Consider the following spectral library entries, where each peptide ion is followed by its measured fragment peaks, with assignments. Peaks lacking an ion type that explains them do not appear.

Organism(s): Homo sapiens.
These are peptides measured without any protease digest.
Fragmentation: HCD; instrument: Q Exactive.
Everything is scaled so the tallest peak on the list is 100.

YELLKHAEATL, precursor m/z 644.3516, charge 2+
102.06 23 imm E
110.07 31 imm H
132.10 100 y1
136.08 86 imm Y
215.14 31 y2-H2O
233.15 50 y2
265.12 51 a2
293.11 76 b2
406.20 26 b3
492.76 16 b8++
498.30 17 y9++
528.28 25 b9++
569.80 18 b10-H2O++
578.81 30 b10++
635.34 32 p-H2O++
769.42 19 y7
855.46 25 b7
864.50 16 y8-H2O
882.50 18 y8
984.52 14 b8
995.60 22 y9
1055.56 23 b9
Match probability: 99%

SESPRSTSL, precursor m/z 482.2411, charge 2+
70.07 4 imm P
74.06 2 imm T
84.05 3 imm E-H2O
86.10 34 imm L/I
102.06 6 imm E
132.10 30 y1
189.09 72 a2
199.07 3 b2-H2O
201.12 3 y2-H2O
217.08 77 b2
219.13 15 y2
286.10 2 b3-H2O
304.11 10 b3
330.69 3 y6++
365.20 4 y7-H2O++
374.20 5 y7++
473.23 3 p-H2O++
529.27 3 internal PRSTS
563.31 4 y5
660.37 48 y6
727.33 4 b7-H2O
729.39 4 y7-H2O
745.35 7 b7
747.40 100 y7
804.38 2 a8
814.37 5 b8-H2O
832.38 11 b8
858.43 2 y8-H2O
Match probability: 99%

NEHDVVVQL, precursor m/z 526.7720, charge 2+
84.04 22 imm E-H2O
86.10 100 imm L/I
101.07 28 imm Q
102.06 15 imm E
110.07 8 imm H
132.10 34 y1
242.15 26 y2-H2O
243.13 27 y2-NH3
244.09 6 b2
260.16 12 y2
496.18 14 b4
595.25 34 b5
694.31 67 b6
793.38 24 b7
Match probability: 99%

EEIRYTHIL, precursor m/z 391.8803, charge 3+
84.04 16 imm E-H2O
86.10 100 imm L/I
102.06 6 a1
110.07 11 imm H
132.10 10 y1
136.08 8 imm Y
241.08 4 b2-H2O
245.19 4 y2
401.73 15 y6++
458.27 5 y7++
510.26 4 b4-H2O
558.28 17 internal RYTH
Match probability: 95%

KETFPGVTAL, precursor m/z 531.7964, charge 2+
74.06 24 imm T
84.05 8 imm E-H2O
84.08 15 imm K-NH3
86.10 100 imm L/I
102.06 10 imm E
120.08 43 imm F
132.10 60 y1
145.10 7 internal TA-CO
173.09 27 internal TA
201.12 6 internal VT
203.14 26 y2
231.10 6 internal ET
249.12 10 internal TF
254.15 6 internal PGV
258.15 7 b2
304.19 6 y3
421.72 21 b8-H2O++
430.73 8 b8++
506.26 16 b4
557.33 11 y6
660.33 18 b6
759.40 22 b7
842.44 21 b8-H2O
860.45 20 b8
931.49 13 b9
Match probability: 99%